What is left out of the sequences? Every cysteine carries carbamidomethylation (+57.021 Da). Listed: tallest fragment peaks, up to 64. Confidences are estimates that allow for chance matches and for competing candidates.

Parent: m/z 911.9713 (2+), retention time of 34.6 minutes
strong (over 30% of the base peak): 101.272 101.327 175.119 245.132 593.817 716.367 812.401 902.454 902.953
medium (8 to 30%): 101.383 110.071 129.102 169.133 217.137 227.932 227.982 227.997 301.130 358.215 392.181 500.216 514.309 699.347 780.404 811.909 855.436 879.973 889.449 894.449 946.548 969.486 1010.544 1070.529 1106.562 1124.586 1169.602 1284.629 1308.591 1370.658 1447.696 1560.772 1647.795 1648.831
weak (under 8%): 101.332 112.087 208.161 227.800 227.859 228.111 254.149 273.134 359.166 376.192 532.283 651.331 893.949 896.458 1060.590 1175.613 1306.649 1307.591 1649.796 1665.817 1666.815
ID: LMIYEVSNRPSGVSNR isolated at M+1 (0.90)
Modifications: none
Calculated mass: 1820.9203 Da
Explained intensity: 41%
Cleavages seen: 7 of 15
Measured neutral mass: 1821.928 Da (M+1 peak)
Residues whose order the peaks leave open: L1-M2, E5-R9, P10-S11, G12-V13, S14-N15
Fragment matches: 175.119: y1, 376.192: y3, 532.283: y5, 716.367: y7, 651.331: y12++, 245.132: b2, 358.215: b3, 1106.562: b9, 359.166: y3-NH3, 699.347: y7-NH3, 855.436: y8-NH3, 969.486: y9-NH3, 1284.629: y12-NH3, 1447.696: y13-NH3, 1560.772: y14-NH3, 780.404: y14-H2O++, 217.137: a2, 902.454: parent-H2O++, 902.953: parent-NH3++, 392.181: internal YEV, 112.087: immonium R-NH3

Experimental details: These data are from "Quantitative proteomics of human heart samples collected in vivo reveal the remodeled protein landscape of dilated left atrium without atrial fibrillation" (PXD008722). organism=Homo sapiens. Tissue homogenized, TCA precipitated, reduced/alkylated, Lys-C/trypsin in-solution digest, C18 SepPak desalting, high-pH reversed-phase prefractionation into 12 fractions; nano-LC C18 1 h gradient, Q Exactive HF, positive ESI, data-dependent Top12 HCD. Sample conditions: material: right atrium biopsy; clinical group: mitral valve regurgitation; fraction: 5. Proteolysis was carried out with trypsin. Spectra were acquired by HCD fragmentation.